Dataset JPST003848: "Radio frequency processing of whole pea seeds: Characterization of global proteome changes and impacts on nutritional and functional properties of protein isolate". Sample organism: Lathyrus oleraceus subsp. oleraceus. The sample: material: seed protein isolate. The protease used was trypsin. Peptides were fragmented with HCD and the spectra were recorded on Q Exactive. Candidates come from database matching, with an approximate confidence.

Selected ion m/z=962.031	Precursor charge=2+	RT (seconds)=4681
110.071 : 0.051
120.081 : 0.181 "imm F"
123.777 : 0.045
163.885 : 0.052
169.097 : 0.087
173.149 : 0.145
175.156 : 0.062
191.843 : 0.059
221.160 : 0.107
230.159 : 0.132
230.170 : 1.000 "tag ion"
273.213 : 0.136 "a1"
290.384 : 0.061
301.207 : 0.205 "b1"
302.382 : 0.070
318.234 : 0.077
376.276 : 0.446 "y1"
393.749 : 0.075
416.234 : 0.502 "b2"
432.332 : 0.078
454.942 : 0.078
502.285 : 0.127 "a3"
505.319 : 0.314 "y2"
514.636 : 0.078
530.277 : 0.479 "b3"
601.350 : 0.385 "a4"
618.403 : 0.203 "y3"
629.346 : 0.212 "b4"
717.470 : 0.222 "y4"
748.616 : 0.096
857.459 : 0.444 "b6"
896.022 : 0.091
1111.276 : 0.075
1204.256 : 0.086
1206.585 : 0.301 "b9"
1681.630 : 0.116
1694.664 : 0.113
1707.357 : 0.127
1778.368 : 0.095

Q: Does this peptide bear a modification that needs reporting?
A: Yes, record a TMT 6/10/11-plex tag on the N-terminus and a TMT 6/10/11-plex tag on K13.

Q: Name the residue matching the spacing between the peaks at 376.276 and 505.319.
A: gap=129.043; residue=glutamate (E); residue mass=129.043

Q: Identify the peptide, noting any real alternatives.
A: (tmt)-ADNVLDSFDVLEK(tmt) (confidence 0.99)

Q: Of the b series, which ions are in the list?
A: b1, b2, b3, b4, b6 and b9.

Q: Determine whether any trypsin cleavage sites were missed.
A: None were missed.

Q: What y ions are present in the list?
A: y1, y2, y3 and y4.

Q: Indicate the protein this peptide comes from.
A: isoleucine--tRNA ligase (KIW84_073892, A0A9D4VQP5, Pisum sativum), residues 300 to 312.